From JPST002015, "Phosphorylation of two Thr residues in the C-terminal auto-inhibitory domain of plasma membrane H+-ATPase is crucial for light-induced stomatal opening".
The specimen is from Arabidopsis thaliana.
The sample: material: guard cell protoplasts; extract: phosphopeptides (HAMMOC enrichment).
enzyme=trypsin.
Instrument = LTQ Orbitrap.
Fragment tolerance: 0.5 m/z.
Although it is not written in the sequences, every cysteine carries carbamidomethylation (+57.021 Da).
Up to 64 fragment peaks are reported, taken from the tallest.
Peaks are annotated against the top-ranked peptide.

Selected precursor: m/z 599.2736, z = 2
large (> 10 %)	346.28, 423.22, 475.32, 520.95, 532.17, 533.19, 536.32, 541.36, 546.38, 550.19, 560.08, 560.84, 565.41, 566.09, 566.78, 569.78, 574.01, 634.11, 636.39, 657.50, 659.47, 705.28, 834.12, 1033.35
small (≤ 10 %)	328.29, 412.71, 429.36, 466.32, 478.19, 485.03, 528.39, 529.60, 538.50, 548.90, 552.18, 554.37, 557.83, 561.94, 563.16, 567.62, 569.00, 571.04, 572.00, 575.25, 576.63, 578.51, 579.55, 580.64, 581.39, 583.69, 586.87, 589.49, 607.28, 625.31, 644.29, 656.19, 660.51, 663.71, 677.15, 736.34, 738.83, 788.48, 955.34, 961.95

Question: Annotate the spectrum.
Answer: {"346.28": "y3 +QAK", "475.32": "y4 +E", "546.38": "y5 +A", "659.47": "y6 +I", "788.48": "y7 +E", "955.34": "y8 +S[+79.9663]", "328.29": "y3-H2O", "528.39": "y5-H2O", "554.37": "b5-H3PO4", "625.31": "b6-H3PO4", "705.28": "b6-H2O", "1033.35": "b9-H2O", "550.19": "parent-H3PO4++", "660.51": "y6 isotope"}

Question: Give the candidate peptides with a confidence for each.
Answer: ELS[+79.9663]EIAEQAK, probability 0.99

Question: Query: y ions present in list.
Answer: y3, y4, y5, y6, y7 and y8.

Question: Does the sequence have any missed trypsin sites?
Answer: Missed sites: 0.

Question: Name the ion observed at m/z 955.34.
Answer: What appears at m/z 955.34 is y8, namely the last 8 residues (SEIAEQAK), charge 1+.